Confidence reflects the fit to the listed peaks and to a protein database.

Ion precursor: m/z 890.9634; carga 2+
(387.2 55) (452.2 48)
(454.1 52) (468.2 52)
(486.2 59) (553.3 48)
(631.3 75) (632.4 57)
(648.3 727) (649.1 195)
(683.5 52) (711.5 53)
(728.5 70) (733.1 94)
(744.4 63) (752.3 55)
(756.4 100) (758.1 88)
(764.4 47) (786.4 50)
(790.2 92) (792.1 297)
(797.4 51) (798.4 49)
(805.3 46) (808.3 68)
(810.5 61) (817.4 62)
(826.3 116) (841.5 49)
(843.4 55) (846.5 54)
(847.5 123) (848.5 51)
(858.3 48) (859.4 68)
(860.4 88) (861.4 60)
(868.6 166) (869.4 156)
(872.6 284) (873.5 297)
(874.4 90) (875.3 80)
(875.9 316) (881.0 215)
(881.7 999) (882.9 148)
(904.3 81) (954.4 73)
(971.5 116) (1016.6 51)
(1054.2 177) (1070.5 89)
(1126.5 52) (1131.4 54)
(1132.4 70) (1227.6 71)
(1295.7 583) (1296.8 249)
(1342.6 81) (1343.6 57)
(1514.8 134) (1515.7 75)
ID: VVATDPGAVKDFEAFSK (high, 99%)
Chemical formula: C81H125N19O26
Precursor error: +4.5 ppm
Backbone bonds with an ion: 9 of 16
Protein match: Preprotein translocase subunit TatC (BAE27_00980, A0A1E7YRG2)
Organism: Acidithiobacillus caldus
Order taken from the database: T4-D5, P6-A8, F12-E13, A14-K17
Fragment ions: 452.2 y4; 728.5 y6; 843.4 y7; 971.5 y8; 1070.5 y9; 1295.7 y12; 648.3 y12^2+; 756.4 y14^2+; 792.1 y15^2+; 841.5 y16^2+; 486.2 b5; 810.5 b9; 826.3 y7-NH3; 954.4 y8-NH3; 468.2 b5-H2O; 881.7 precursor-H2O^2+; 1296.8 y12 13C

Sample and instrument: The material is from Acidithiobacillus caldus. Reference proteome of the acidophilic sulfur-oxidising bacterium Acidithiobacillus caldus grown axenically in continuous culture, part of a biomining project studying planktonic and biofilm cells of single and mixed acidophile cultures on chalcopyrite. Conditions of this sample: strain: DSM 8584; genome: GCF_000175575.2; setting: axenic continuous culture, 38 °C; medium: Mackintosh basal salt medium with 5 mM potassium tetrathionate, pH 2.0. Digestion: trypsin. The fragmentation method was CID, and the measurements were made on LTQ Orbitrap Elite. The fragment scans are low resolution (about ±0.5 m/z).